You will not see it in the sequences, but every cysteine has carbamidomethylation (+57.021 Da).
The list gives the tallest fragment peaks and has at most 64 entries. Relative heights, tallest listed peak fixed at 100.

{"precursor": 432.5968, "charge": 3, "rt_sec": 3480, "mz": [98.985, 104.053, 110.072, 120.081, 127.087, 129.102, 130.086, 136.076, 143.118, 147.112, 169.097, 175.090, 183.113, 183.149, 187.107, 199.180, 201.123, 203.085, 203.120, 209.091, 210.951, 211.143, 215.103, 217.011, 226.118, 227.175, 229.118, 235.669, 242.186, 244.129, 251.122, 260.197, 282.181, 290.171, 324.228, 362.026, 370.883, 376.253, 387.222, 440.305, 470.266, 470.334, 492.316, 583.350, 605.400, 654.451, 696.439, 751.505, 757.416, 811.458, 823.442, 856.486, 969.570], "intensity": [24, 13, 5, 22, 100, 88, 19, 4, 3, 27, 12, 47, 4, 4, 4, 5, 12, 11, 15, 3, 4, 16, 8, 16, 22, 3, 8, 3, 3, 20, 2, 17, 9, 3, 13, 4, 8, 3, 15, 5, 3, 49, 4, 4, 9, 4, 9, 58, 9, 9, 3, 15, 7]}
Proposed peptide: AMVDKPALPLLK
Estimated probability: 99%
Modifications: none; Molecular formula: C60H106N14O15S; Precursor error: +0.2 ppm; Share of listed intensity explained: 49%; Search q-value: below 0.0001; Organism: Streptococcus mutans; Residues whose order the peaks leave open: A1-M2, V3-D4, A7-L8, P9-L10
Annotated peaks: 129.102 y1-H2O, 751.505 y7, 470.334 y4, 175.090 a2, 147.112 y1, 130.086 y1-NH3, 260.197 y2, 104.053 immonium M, 324.228 int LPL, 203.085 b2, 605.400 int PALPLL, 282.181 int PAL, 440.305 y8²⁺, 492.316 int PALPL, 654.451 y6, 376.253 y7²⁺, 242.186 y2-H2O, 235.669 y4²⁺

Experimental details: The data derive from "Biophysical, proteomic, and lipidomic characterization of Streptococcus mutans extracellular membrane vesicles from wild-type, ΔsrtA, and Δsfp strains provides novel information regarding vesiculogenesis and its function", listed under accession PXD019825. The sample originates from Streptococcus mutans serotype C. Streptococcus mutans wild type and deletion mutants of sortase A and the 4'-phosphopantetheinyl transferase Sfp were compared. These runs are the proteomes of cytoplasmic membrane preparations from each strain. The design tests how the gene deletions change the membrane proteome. Sample conditions: material: cytoplasmic membrane; medium: Terleckyj defined medium; genotype: sfp deletion. The protease used was trypsin. The spectra were recorded on Q Exactive HF.